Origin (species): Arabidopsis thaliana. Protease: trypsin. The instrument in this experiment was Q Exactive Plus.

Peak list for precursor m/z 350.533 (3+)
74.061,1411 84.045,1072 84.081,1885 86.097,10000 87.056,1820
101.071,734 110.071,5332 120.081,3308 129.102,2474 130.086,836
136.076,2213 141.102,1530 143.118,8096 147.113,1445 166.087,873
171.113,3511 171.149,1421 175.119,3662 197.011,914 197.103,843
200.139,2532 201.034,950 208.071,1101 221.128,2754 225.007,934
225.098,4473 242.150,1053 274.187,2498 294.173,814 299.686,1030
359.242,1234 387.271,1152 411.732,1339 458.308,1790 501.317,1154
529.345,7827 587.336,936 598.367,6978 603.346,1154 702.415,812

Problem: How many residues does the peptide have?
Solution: It has 9 residues.

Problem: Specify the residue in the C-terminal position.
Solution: Arginine, R.

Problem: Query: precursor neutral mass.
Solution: 1048.577 Da, i.e. (m/z − 1.00728) × 3.

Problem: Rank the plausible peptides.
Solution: NLSHPNIVR
Posterior probability: 0.99
Next best: none in contention

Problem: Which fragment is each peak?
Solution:
- y1 +R, 175.119
- y2 +V, 274.187
- y3 +I, 387.271
- y4 +N, 501.317
- y5 +P, 598.367
- y5(2+), 299.686
- y7(2+) +SH, 411.732
- a1, 87.056
- a2, 200.139
- imm L/I, 86.097
- imm H, 110.071

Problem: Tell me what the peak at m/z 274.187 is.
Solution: The annotation at m/z 274.187 is y2, which stands for the last 2 residues (VR), charge 1+.

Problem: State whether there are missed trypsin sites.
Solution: Missed cleavages: none.

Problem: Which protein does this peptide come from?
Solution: Mitogen-activated protein kinase kinase kinase ANP1 (ANP1, O22040), residues 128 to 136 (other genes whose proteins hold it: 15).